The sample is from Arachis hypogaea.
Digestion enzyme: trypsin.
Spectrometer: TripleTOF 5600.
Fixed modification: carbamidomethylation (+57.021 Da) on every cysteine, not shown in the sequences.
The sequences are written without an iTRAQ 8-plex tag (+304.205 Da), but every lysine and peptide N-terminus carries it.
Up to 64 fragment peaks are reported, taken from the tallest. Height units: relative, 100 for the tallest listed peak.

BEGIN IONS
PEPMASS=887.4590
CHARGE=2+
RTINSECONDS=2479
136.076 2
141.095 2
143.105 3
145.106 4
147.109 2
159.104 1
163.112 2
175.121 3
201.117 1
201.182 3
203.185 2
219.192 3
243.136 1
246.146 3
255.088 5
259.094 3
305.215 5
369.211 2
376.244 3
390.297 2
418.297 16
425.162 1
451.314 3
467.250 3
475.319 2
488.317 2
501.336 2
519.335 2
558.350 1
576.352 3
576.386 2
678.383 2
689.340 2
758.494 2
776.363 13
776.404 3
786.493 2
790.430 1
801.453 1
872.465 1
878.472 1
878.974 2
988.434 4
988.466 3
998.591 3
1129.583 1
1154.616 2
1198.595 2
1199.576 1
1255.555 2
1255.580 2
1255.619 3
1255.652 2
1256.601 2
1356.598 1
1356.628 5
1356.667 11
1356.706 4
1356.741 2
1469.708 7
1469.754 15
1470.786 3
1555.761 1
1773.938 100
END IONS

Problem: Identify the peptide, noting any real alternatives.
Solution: LTGPIPDSFGYFR (0.99)

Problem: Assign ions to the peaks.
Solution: 136.076 Y immonium; 175.121 y1; 305.215 intact tag; 369.211 internal-TGPI; 390.297 a1; 418.297 b1; 501.336 b2-H2O; 519.335 b2; 558.350 b3-H2O; 576.352 b3; 689.340 y5; 776.363 y6; 786.493 b5; 878.472 p-H2O++; 878.974 p-NH3++; 988.466 y8; 998.591 b7; 1198.595 y10; 1255.619 y11; 1256.601 y11 isotope; 1356.667 y12; 1773.938 p